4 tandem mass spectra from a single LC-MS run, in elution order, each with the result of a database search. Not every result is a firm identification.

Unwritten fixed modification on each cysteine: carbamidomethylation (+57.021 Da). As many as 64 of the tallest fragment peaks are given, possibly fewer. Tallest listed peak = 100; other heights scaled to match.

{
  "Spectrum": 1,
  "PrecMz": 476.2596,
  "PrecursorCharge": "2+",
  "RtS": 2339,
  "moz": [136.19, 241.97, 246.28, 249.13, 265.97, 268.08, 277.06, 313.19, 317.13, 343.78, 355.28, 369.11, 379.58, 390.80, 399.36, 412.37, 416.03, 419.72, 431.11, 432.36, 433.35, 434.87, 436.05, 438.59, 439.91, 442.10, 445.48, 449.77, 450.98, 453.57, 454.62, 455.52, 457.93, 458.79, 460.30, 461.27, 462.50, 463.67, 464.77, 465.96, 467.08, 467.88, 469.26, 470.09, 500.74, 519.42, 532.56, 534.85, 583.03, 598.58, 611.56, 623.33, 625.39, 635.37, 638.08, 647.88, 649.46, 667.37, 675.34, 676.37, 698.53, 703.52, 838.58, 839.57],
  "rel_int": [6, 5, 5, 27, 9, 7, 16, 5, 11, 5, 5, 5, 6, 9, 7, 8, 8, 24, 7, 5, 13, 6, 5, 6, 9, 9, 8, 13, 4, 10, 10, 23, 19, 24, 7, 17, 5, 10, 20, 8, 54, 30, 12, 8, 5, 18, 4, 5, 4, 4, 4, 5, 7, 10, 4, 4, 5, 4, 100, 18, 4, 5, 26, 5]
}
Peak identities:
y3 +GIK: 317.13
y5 +SD: 519.42
y6 +K[+27.9949]: 675.34
y7 +Y: 838.58
y7++: 419.72
b2 +IY: 277.06
b3 +K[+27.9949]: 433.35
b5 +SD: 635.37
a2: 249.13
precursor-H2O++: 467.08
Imm-Y: 136.19
y6 isotope: 676.37
y7 isotope: 839.57
Call: IYK[+27.9949]SDGIK
Conf.: 90%

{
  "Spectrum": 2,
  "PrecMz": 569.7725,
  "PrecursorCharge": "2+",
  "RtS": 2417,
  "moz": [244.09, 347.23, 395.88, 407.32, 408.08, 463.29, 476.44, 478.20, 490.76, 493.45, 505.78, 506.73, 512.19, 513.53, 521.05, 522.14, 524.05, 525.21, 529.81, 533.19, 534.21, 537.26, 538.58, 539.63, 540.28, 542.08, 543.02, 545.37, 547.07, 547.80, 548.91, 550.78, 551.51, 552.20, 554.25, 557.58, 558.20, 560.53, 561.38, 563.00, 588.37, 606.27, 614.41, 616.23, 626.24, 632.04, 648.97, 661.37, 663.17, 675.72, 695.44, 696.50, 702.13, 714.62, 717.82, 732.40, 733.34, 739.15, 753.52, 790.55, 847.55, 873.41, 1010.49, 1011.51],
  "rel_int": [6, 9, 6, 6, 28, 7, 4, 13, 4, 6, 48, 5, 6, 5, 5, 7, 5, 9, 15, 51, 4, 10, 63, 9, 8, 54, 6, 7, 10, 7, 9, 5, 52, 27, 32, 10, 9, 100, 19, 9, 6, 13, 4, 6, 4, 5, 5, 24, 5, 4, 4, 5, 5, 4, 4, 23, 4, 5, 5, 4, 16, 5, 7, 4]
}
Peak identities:
y3 +LSK: 347.23
y5 +GT[+27.9949]: 533.19
y6 +Q: 661.37
y7 +A: 732.40
y8 +D: 847.55
y9 +Y: 1010.49
y9++: 505.78
b5: 478.20
b6 +Q: 606.27
precursor-H2O++: 560.53
y5 isotope: 534.21
y7 isotope: 733.34
y9 isotope: 1011.51
Call: GAYDAQGT[+27.9949]LSK
Conf.: 50%
Alternative assignments: GAYDAQGTLS[+27.9949]K, 40%
Positional isomers that this scan does not fully resolve.

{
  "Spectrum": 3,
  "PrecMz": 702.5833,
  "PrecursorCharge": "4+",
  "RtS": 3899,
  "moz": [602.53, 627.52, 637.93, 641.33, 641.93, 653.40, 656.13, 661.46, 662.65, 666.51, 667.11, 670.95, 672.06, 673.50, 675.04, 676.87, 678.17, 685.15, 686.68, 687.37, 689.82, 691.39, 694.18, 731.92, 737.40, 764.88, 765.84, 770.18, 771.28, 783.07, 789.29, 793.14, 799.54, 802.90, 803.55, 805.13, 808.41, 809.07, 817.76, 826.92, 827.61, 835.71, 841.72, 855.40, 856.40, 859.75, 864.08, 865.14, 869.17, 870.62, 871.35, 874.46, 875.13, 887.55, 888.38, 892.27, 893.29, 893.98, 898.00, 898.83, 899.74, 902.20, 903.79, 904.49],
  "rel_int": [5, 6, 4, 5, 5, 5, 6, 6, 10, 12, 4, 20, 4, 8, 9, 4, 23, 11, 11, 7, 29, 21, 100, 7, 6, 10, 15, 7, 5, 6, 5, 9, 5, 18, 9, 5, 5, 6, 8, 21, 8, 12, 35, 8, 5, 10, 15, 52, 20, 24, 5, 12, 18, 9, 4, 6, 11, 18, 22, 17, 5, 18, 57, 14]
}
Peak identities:
y7: 803.55
y8 +A: 874.46
Call: QLAEEEPMDTDQGSTVLSAIQ[+0.9840]SEVAR via the M+2 peak
Conf.: 20%
Alternative assignments: QLAEEEPMDTDQ[+0.9840]GSTVLSAIQSEVAR via the M+2 peak, 5%; something unlisted, 75%

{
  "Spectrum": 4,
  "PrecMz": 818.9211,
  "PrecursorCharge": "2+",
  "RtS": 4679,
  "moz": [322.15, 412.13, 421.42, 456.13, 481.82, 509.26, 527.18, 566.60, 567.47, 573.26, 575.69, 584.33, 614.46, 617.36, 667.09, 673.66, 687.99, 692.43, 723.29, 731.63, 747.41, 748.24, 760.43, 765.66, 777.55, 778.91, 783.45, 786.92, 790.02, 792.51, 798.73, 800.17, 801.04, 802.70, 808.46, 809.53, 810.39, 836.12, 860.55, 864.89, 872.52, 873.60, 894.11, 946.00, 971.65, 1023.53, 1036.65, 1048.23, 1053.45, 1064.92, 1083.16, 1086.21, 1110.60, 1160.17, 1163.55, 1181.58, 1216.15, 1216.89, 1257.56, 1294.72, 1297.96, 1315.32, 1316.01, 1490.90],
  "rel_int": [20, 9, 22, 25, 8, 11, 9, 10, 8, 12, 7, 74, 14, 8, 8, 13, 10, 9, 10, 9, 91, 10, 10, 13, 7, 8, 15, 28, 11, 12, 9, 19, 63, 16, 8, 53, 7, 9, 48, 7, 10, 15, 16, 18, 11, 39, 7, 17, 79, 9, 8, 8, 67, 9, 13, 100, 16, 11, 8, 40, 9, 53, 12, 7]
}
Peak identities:
y2 +FR: 322.15
y3 +V: 421.42
y4 +Y: 584.33
y5 +Y: 747.41
y6 +I: 860.55
y7 +Y: 1023.53
y8 +S: 1110.60
y9 +A: 1181.58
y10 +L: 1294.72
b4: 456.13
b5 +A: 527.18
b6 +S: 614.46
b7 +Y: 777.55
b9 +IY: 1053.45
y9-H2O: 1163.55
b5-H2O: 509.26
b7-NH3: 760.43
b8-H2O: 872.52
b9-NH3: 1036.65
precursor-H2O++: 809.53
y5 isotope: 748.24
Call: N[+0.9840]NLLASYIYYVFR
Conf.: 65%
Alternative assignments: NN[+0.9840]LLASYIYYVFR, 30%
Positional isomers that this scan does not fully resolve.

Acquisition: Organisms in this study: Mus musculus and Rattus norvegicus. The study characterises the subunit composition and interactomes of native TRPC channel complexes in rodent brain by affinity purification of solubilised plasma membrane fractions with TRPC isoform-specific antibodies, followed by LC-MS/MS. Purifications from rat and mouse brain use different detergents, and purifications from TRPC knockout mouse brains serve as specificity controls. Sample details: material: brain plasma membrane-enriched fraction; extract: solubilised in ComplexioLyte CL-91. Peptides were produced with trypsin as the protease. Fragment masses are of low resolution, good to about 0.5 m/z.